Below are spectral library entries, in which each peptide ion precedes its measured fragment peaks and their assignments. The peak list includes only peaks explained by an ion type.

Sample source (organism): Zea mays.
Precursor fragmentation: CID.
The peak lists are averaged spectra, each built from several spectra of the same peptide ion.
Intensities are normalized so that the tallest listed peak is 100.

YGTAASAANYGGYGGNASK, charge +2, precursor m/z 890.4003
'436.214': 28 a5
'464.204': 37 b5
'476.239': 11 y5
'533.224': 18 b6-H2O
'551.237': 21 b6
'604.264': 25 b7-H2O
'622.271': 39 b7
'665.313': 13 a8
'675.299': 21 b8-H2O
'693.313': 52 b8
'694.305': 18 y15 2+
'696.334': 7 y7
'753.341': 62 y8
'780.347': 18 y17 2+
'790.322': 13 b9-NH3
'810.363': 100 y9
'881.372': 49 p-H2O 2+
'952.403': 13 b10-H2O
'970.408': 15 b10
'973.421': 36 y10
'1087.465': 64 y11
'1158.510': 60 y12
'1229.550': 23 y13
'1316.574': 31 y14
'1387.624': 8 y15
How sure: secure

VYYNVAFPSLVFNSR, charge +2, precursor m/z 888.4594
'263.136': 6 b2
'377.174': 5 int(YNV)
'441.173': 7 int(YYN)
'523.257': 9 y4
'540.240': 24 b4
'611.318': 17 a5
'639.303': 29 b5
'682.343': 6 a6
'693.318': 14 b6-NH3
'710.342': 17 b6
'822.437': 8 y7
'829.422': 6 a7
'840.380': 9 b7-NH3
'857.414': 13 b7
'919.489': 100 y8
'1066.552': 49 y9
'1137.592': 41 y10
'1236.667': 6 y11
How sure: secure

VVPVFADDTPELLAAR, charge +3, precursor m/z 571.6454
'317.188': 17 y3
'344.188': 16 int(PVF)
'385.227': 31 y7 2+
'415.228': 18 int(PVFA)
'430.271': 40 y4
'530.248': 15 int(PVFAD)
'543.352': 47 y5
'645.278': 35 int(PVFADD)
'672.395': 45 y6
'757.888': 37 y14 2+
'769.444': 100 y7
'870.495': 9 y8
'985.518': 11 y9
'1100.548': 15 y10
'1171.584': 9 y11
'1172.583': 10 y11 isotope
'1318.635': 10 y12
How sure: secure

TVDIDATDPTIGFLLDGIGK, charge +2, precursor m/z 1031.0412
'316.144': 19 b3
'401.229': 20 a4
'429.224': 19 b4
'489.260': 33 y5
'526.244': 17 b5-H2O
'544.255': 46 b5
'597.282': 43 b6-H2O
'602.343': 29 y6
'615.290': 47 b6
'698.330': 25 b7-H2O
'715.433': 18 y7
'716.338': 25 b7
'813.352': 39 b8-H2O
'831.362': 100 b8
'862.502': 12 y8
'873.465': 11 y17 2+
'919.514': 62 y9
'921.970': 12 y18-H2O 2+
'930.971': 20 y18 2+
'1022.025': 25 p-H2O 2+
'1022.522': 40 p-NH3 2+
'1124.524': 12 b11-H2O
'1142.552': 13 b11
'1143.562': 15 b11 isotope
'1230.695': 75 y12
'1345.723': 19 y13
'1346.632': 11 b13
'1346.743': 14 y13 isotope
'1446.783': 14 y14
How sure: secure